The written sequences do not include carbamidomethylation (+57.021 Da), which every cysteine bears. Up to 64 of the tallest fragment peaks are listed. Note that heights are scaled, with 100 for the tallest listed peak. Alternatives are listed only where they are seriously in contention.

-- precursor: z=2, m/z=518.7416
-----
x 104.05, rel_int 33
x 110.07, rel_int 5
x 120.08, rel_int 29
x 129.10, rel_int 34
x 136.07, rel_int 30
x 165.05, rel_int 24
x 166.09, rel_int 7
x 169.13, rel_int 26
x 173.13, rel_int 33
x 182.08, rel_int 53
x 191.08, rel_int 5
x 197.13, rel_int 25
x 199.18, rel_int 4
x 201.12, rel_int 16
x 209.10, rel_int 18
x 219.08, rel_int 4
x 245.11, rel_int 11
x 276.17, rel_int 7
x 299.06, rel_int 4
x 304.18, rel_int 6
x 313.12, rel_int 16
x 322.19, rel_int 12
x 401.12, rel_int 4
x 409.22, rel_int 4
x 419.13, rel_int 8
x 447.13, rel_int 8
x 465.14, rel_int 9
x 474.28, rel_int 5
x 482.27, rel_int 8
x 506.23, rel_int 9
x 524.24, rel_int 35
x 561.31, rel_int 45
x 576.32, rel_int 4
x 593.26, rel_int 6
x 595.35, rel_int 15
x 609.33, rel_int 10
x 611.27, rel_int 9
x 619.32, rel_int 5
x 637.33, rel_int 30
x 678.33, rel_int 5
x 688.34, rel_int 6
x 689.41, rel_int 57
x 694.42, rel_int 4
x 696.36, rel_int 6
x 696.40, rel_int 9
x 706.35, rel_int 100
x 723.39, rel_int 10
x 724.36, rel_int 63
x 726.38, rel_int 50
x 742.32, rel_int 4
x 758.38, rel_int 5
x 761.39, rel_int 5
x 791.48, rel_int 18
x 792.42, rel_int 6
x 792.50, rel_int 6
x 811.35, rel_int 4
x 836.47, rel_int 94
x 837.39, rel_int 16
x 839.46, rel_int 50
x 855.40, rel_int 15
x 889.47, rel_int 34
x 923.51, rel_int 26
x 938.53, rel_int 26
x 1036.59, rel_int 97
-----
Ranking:
1. HAISDLSMY (secure, 99%)
Formula: C45H69N11O15S; Calculated mass: 1035.4695 Da; Bond coverage: 7 of 8; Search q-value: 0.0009; Protein match: Kynurenine 3-monooxygenase (KMO, O15229); Residues: 354-362; Measured neutral mass: 1035.469 Da
Peaks accounted for: 706.35 [b7-H2O], 724.36 [b7], 182.08 [y1], 524.24 [b5], 104.05 [Imm-M], 136.07 [Imm-Y], 637.33 [b6], 209.10 [b2], 837.39 [b8-H2O], 313.12 [y2], 855.40 [b8], 322.19 [b3], 609.33 [a6], 506.23 [b5-H2O], 696.36 [a7], 304.18 [b3-H2O], 110.07 [Imm-H], 619.32 [b6-H2O], 409.22 [b4]

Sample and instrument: Experimental condition: organism: Homo sapiens infected with Mycobacterium bovis BCG; strain: THP-1; material: macrophage-like cells (PMA-differentiated); treatment: infection with BCG-GFP; extract: HLA class I-bound peptides (W6/32 immunoprecipitation); fraction: pooled odd HPLC fractions. The peptides were not produced by a protease digestion step. Mass spectrometer: Orbitrap Fusion Lumos.